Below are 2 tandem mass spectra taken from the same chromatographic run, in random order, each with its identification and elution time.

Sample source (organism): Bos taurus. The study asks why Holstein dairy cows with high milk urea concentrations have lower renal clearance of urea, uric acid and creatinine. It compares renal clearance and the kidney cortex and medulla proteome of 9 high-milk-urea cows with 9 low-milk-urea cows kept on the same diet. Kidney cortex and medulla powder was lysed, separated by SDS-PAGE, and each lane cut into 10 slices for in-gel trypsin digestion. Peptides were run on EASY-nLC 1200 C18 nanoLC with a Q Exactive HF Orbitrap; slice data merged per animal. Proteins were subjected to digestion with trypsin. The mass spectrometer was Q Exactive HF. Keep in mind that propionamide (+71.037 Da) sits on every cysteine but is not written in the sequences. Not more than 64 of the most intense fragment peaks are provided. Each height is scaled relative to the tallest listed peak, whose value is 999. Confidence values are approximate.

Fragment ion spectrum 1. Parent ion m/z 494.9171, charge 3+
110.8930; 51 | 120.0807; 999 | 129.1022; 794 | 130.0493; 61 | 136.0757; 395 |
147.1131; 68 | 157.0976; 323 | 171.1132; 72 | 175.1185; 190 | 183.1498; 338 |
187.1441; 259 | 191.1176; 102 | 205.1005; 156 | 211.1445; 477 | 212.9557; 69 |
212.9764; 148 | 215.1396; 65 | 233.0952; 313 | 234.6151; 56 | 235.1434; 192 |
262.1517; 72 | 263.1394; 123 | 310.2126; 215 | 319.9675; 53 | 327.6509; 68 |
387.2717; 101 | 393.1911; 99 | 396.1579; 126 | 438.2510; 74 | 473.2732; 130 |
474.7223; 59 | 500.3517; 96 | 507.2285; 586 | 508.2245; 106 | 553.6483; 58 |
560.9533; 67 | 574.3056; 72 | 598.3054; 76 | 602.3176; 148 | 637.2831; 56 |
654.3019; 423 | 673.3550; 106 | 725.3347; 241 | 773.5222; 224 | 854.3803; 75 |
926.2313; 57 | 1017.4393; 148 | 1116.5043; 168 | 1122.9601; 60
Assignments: 120.0807 is imm. F, 129.1022 is a2, 136.0757 is imm. Y, 157.0976 is b2, 175.1185 is y1, 183.1498 is internal-PL-28, 211.1445 is internal-PL, 235.1434 is internal-VY-28, 263.1394 is internal-VY, 310.2126 is internal-VPL, 327.6509 is y4^2+, 393.1911 is y2, 473.2732 is internal-PLVY, 507.2285 is y3, 602.3176 is internal-PLVYE, 637.2831 is y4-17, 654.3019 is y4, 673.3550 is internal-PLVYEA, 725.3347 is y5, 854.3803 is y6, 1017.4393 is y7, 1116.5043 is y8
Plausible peptides:
1) GVPLVYEAFNW(+31.99)R: probable
tR = 71.9 min

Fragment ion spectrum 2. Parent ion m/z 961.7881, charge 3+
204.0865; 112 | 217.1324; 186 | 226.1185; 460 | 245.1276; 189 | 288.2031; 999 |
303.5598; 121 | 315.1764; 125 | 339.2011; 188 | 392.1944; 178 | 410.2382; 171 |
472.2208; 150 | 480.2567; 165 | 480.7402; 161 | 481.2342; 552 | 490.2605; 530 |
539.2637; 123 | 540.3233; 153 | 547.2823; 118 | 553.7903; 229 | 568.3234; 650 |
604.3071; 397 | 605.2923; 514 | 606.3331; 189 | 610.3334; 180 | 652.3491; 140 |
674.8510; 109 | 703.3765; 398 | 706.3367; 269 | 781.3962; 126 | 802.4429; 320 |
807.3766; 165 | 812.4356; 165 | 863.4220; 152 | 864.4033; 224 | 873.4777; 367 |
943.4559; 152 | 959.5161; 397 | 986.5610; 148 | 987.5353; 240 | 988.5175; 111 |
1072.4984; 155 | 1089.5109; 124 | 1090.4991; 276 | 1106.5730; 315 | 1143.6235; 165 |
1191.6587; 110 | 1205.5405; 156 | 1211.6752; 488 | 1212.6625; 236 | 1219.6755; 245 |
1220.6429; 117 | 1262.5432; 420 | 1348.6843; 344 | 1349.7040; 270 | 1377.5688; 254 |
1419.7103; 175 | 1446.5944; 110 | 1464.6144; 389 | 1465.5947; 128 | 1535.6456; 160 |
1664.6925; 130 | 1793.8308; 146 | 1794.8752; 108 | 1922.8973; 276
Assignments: 217.1324 is internal-PF-28, 245.1276 is internal-PF, 288.2031 is y2, 315.1764 is b3, 392.1944 is internal-PFF, 472.2208 is y9-18^2+, 480.2567 is b9^2+, 481.2342 is y9^2+, 490.2605 is y4, 539.2637 is internal-PFFF, 540.3233 is a6, 553.7903 is b10^2+, 568.3234 is b6, 605.2923 is y5, 610.3334 is b11^2+, 652.3491 is internal-PFFFL, 674.8510 is b12^2+, 706.3367 is y6, 807.3766 is y7, 812.4356 is b8, 864.4033 is y8, 943.4559 is y9-18, 959.5161 is b9, 1072.4984 is y10-18, 1089.5109 is b21^2+, 1090.4991 is y10, 1106.5730 is b10, 1191.6587 is a11, 1205.5405 is y11, 1219.6755 is b11, 1262.5432 is y12, 1348.6843 is b12, 1377.5688 is y13, 1446.5944 is y14-18, 1464.6144 is y14, 1535.6456 is y15, 1664.6925 is y16, 1793.8308 is b17, 1922.8973 is b18
Plausible peptides:
1) GTRPGVPFFFLEASDGDEPGTTN(+0.98)SDLR: secure
tR = 79.3 min